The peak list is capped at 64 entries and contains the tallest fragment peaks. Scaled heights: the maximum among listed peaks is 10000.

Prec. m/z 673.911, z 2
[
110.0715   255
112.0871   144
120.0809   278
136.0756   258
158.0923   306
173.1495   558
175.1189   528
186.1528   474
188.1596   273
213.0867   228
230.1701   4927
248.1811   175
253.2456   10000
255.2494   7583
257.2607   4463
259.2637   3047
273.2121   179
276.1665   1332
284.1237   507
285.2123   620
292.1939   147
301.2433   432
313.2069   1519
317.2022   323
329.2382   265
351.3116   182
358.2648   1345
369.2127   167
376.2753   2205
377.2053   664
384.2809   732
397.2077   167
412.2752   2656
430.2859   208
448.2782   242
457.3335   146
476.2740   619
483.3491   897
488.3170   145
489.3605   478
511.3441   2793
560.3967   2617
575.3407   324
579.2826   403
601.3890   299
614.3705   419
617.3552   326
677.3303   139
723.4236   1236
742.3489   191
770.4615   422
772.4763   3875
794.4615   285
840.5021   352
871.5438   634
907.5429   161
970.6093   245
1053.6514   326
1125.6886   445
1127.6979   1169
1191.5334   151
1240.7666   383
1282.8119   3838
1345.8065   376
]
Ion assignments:
376.28 y1 +K[+229.1629]
489.36 y2 +L
560.40 y3 +A
772.48 y5 +PD
871.54 y6 +V
970.61 y7 +V
377.21 b1 +[+229.1629]-M[+15.9949]
476.27 b2 +V
575.34 b3 +V
358.26 y1-18
412.28 b2-64
511.34 b3-64
723.42 b5-64
794.46 b6-64
907.54 b7-64
448.28 a2
230.17 tag ion
Sequence: [+229.1629]-M[+15.9949]VVPDALK[+229.1629] (very high, 99%)
Modified residues: a TMT 6/10/11-plex tag on the N-terminus, oxidation on M1 and a TMT 6/10/11-plex tag on K8 | Monoisotopic mass: 1345.8045 Da | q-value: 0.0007 | Order taken from the database: P4-D5

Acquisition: Sampled organism(s): Lathyrus oleraceus subsp. oleraceus. Recorded for this sample: material: seed protein isolate. Protease used: trypsin. Instrument: Q Exactive.